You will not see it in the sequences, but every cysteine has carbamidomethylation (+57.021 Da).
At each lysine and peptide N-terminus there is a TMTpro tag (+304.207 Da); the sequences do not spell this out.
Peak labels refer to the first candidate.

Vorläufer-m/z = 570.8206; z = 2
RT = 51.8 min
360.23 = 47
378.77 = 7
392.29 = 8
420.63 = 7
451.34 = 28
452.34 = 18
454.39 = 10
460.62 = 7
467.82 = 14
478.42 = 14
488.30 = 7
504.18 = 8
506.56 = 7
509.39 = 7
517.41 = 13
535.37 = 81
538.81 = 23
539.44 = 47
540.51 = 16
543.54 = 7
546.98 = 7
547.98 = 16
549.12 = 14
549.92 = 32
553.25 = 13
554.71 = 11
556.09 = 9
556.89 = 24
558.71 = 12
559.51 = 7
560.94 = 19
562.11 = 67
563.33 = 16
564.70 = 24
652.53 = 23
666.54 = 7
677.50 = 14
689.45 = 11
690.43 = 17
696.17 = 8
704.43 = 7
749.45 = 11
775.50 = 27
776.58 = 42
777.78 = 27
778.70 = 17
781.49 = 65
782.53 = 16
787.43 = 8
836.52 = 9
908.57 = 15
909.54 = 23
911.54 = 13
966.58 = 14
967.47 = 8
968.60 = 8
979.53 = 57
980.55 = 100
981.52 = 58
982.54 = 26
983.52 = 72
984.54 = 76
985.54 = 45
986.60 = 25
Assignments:
y3 +QGR: 360.23
y6 +FLE: 749.45
b1 +S: 392.29
b2 +F: 539.44
b3 +L: 652.53
b4 +E: 781.49
b5 +Q: 909.54
b6 +G: 966.58
p-H2O²⁺: 562.11
b2 iso1: 540.51
b4 iso1: 782.53
b6 iso1: 967.47
Peptide: SFLEQGR
Match confidence: 0.95
Runners-up: none in contention
Monoisotopic mass: 1139.6260 Da
Error: +0.6 ppm
Backbone bonds with an ion: 6 of 6
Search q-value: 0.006
Protein match: ATP-binding cassette sub-family A member 2 (Abca2, Q9ESR9)
Species: Rattus norvegicus
Order not fixed by the main ion series: none

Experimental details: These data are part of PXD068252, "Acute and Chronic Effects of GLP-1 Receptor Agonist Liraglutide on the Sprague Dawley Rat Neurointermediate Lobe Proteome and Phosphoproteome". organism=Rattus norvegicus. Conditions of this sample: material: neurointermediate lobe of pituitary; strain: Sprague Dawley; fraction: 10. The proteins were cleaved with trypsin. Note that the data were acquired on Orbitrap Fusion Lumos with CID fragmentation. Fragments were measured at unit resolution, so match them within 0.5 m/z.